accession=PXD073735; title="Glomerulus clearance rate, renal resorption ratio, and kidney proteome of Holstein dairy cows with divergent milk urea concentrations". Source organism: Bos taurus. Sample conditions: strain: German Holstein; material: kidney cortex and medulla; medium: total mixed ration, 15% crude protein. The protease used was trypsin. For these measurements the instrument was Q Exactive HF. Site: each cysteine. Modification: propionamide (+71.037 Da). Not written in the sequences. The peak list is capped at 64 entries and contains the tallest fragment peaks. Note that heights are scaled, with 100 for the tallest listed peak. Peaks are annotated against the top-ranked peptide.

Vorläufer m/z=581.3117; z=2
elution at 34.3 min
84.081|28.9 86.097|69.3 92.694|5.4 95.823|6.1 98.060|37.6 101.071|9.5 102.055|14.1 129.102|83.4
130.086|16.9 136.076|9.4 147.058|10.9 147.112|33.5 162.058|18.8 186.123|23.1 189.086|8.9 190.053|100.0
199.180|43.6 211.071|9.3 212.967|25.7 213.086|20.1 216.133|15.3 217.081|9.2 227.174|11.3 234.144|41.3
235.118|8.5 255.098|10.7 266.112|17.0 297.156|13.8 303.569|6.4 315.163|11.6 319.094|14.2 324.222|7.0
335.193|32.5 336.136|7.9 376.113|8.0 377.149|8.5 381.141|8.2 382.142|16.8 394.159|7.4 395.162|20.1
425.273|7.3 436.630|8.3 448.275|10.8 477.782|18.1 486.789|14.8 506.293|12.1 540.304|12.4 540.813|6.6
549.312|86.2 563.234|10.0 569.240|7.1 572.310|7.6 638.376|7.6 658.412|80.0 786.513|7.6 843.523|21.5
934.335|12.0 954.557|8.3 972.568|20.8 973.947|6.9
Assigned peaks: 84.081 is imm(K-NH3), 86.097 is imm(L/I), 102.055 is imm(E), 129.102 is y1-H2O, 130.086 is y1-NH3, 147.112 is y1, 162.058 is a1, 186.123 is int(GK), 189.086 is int(TS), 190.053 is b1, 199.180 is int(LL-CO), 216.133 is y2-H2O, 227.174 is int(LL), 234.144 is y2, 255.098 is b2-CH4SO, 297.156 is int(EGK-H2O), 315.163 is int(EGK), 319.094 is b2, 335.193 is y3, 376.113 is b3, 425.273 is int(PLLT), 448.275 is y4, 477.782 is y9-H2O(2+), 486.789 is y9(2+), 549.312 is precursor-CH4SO(2+), 572.310 is precursor-H2O(2+), 658.412 is y6, 786.513 is y7, 843.523 is y8, 954.557 is y9-H2O, 972.568 is y9
ID: (+42.01)-M(+15.99)EGKPLLTSK
Confidence in the match: 0.99
Other possibilities: none found
Formula: C50H88N12O17S
Theoretical neutral mass: 1160.6111 Da
Cleavages seen: 8 of 9
Source protein: Proteasome assembly chaperone 3 (PSMG3, Q2NKS3)
Taxon: Bos taurus
Neutral mass: 1160.609 Da